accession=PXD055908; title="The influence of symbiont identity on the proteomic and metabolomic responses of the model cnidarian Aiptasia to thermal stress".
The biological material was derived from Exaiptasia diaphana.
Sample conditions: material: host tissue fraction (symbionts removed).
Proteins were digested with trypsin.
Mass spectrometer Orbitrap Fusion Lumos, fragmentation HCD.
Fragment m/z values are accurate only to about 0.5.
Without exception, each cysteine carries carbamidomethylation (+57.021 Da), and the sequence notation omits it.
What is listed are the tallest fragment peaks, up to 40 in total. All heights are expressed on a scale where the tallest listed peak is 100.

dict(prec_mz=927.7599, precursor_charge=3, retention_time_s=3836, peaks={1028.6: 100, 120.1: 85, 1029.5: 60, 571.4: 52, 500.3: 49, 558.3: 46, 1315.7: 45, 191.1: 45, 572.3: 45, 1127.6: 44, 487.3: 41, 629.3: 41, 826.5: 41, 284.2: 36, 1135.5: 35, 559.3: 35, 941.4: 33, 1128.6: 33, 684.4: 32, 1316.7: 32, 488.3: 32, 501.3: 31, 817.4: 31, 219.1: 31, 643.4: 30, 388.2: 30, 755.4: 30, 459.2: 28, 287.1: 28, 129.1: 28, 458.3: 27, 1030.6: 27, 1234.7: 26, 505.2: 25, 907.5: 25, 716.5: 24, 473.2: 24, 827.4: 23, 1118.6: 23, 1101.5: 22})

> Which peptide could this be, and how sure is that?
{"AFTNAADGIDDVEFGMVSDAAIASEHK": "99%"}

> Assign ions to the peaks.
120.1: imm. F
129.1: y_1-H2O
191.1: a_2
219.1: b_2
284.2: y_2
487.3: b_5-H2O
500.3: y_4
505.2: b_5
558.3: b_6-H2O
571.4: y_5
684.4: y_6
755.4: y_7
826.5: y_8
827.4: y_8 13C
941.4: y_9
1028.6: y_10
1029.5: y_10 13C
1127.6: y_11
1128.6: y_11 13C
1315.7: y_13
1316.7: y_13 13C

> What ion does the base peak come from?
At m/z 1028.6 the ion is y_10, which denotes the last 10 residues (SDAAIASEHK), charge 1+.